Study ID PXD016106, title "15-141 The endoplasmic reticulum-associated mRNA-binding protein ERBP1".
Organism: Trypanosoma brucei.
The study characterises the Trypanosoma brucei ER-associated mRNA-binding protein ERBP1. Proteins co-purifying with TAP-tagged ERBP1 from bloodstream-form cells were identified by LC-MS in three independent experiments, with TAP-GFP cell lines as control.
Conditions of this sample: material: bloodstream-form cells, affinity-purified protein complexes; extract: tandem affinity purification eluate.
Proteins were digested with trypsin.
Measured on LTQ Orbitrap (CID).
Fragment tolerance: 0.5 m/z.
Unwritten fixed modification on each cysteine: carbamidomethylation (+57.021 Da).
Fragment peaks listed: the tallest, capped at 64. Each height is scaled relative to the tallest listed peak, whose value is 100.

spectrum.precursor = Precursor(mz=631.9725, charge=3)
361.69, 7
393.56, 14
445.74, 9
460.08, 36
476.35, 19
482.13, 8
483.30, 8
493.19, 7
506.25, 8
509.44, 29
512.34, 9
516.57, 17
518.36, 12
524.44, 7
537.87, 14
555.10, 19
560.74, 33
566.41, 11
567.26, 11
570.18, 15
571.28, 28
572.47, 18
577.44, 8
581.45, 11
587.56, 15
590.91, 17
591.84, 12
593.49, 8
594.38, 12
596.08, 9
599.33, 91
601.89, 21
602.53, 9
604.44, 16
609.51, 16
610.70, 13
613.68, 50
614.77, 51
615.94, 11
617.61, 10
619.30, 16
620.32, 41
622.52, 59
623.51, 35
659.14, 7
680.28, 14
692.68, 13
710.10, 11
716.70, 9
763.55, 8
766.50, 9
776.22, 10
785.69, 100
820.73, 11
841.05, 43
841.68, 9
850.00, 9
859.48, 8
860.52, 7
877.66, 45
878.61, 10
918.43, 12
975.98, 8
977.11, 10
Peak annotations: 476.35 y4 | 877.66 y9 | 680.28 y14^2+ | 785.69 y16^2+ +PN | 599.33 y18^3+ +PQ | 918.43 b9 | 460.08 b9^2+ | 509.44 b10^2+ +V | 537.87 b11^2+ +G | 566.41 b12^2+ +G | 601.89 b13^2+ +A | 710.10 b15^2+ +TD | 859.48 y9-18 | 619.30 b6-18 | 878.61 y9 13C
Leading candidate: VPQPNTGSHVGGATDTAER
Certainty: 99%
Other possibilities: none
Formula: C77H124N26O30; Precursor error: -1.1 ppm; Bond coverage: 9 of 18; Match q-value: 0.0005; From protein: C2HC/C3H-type domain-containing protein (Tb10.05.0060, Q388N7); Position in protein: 283-301; Neutral mass: 1892.896 Da; Order not shown by the fragments: P2-Q3, P4-N5, T6-H9, T14-D15, T16-R19